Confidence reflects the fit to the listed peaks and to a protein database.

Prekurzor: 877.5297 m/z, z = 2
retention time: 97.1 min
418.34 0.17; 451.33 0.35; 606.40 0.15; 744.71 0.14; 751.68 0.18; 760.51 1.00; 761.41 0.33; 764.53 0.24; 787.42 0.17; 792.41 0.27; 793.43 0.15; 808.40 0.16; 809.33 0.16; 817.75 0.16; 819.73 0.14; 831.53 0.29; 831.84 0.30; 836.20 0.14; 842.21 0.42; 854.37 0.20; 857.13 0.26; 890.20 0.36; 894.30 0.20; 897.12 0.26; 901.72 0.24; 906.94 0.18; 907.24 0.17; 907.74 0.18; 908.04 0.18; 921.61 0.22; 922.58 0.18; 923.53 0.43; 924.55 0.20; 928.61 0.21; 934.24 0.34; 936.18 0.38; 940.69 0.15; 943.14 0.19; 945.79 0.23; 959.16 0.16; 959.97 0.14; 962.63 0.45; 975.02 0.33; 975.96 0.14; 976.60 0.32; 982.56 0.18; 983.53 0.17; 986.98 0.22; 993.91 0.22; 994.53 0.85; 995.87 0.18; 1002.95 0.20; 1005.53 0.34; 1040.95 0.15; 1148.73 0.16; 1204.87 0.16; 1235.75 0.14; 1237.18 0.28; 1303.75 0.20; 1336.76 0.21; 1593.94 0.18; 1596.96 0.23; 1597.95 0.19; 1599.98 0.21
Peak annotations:
- y(4), 760.51
- b(6), 994.53
- y(6), 962.63
- b(5), 923.53
- y(1), 451.33
- y(4) 13C, 761.41
- b(6)-H2O, 976.60
- y(5), 831.53
- b(4), 792.41
- a(4), 764.53
- y(9), 1336.76
- b(5) 13C, 924.55
- b(9), 1303.75
- b(1), 418.34
- y(7), 1148.73
- b(4) 13C, 793.43
- b(3), 606.40
- y(8), 1235.75
Leading candidate: [+304.2071]-ITSWMAPIVK[+304.2071] - 0.99
PTMs: a TMTpro tag on the N-terminus and a TMTpro tag on K10
Elemental formula: C70[13C]14H138N14[15N]4O19S
Error: -0.5 ppm
Explained intensity: 38%
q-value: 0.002
Source protein: Phosphatidylethanolamine binding protein 4 (PEBP4, F6S0N0)
Residues: 71-80
Taxon: Macaca mulatta
Observed mass: 1753.045 Da

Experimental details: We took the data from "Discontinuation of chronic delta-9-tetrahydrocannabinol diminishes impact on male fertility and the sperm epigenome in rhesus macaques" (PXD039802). The origin of the sample is Macaca mulatta. Seminal fluid proteins digested on S-Trap micro with trypsin, labelled with TMTpro 18-plex in two plexes with pooled references; 2D reversed-phase fractionation (20 fractions), 140-min LC, Orbitrap Fusion SPS-MS3. The sample: run type: fraction series; material: seminal fluid; mixed conditions: pre-THC, moderate THC, heavy THC and post-discontinuation samples plus pooled reference. Cleaved with trypsin. Note that the instrument was Orbitrap Fusion. Fragments were measured at unit resolution, so match them within 0.5 m/z.